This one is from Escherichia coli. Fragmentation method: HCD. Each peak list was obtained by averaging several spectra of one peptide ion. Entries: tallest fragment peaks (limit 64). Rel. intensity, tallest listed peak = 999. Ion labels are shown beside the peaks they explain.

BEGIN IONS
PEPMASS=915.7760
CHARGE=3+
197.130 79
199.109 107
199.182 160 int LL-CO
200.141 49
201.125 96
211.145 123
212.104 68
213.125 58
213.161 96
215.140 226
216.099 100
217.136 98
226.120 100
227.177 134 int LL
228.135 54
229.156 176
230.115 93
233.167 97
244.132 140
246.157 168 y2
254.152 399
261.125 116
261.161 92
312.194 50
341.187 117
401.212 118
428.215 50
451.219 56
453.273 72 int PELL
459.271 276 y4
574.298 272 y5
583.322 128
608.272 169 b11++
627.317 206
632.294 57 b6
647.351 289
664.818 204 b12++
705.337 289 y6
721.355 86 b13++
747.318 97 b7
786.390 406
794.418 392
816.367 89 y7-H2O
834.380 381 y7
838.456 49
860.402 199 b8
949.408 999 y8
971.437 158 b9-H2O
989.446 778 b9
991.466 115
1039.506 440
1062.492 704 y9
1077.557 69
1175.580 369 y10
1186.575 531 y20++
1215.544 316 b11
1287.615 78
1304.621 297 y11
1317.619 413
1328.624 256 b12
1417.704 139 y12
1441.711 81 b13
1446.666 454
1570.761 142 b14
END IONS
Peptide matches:
#1 SGTKEEDLEPELLELLDEMDNVAR (confidence 0.99)
Modified residues: none
Calculated monoisotopic mass: 2744.3062 Da
Protein's organism: Escherichia coli